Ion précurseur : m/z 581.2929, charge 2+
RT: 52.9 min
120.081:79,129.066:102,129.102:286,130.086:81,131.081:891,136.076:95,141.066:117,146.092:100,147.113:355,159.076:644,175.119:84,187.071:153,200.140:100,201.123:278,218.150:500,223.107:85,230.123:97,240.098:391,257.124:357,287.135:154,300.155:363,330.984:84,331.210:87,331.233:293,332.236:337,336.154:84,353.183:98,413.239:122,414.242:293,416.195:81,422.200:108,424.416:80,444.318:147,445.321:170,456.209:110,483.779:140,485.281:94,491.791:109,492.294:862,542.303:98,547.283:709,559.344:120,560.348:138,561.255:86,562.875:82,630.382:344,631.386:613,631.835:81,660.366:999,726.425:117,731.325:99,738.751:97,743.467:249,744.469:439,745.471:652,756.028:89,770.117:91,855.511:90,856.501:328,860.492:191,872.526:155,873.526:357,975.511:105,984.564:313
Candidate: GEDSLLSEVGR
ID confidence: high
Modifications: none
Monoisotopic mass: 1160.5673 Da
Precursor mass error: +3.4 ppm
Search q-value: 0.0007
Organism: Candidatus Thiodictyon
Neutral mass: 1160.571 Da
What each peak is: {"a(2)": 159.08, "y(1)": 175.12, "b(2)": 187.07, "y(3)": 331.21, "y(5)": 547.28, "y(6)": 660.37, "y(8)": 860.49, "y(9)": 975.51}

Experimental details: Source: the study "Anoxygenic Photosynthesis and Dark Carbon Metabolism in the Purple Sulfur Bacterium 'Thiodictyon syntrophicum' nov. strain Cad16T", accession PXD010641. Source species: Candidatus Thiodictyon syntrophicum str. Cad16. Conditions of this sample: strain: Cad16T; genome: GCA_002813775.1; material: cells from in situ dialysis bag culture; medium: autotrophic Pfennig's medium II; setting: Lake Cadagno chemocline, in situ. The protease used was trypsin. Fragmentation: HCD; instrument: Q Exactive.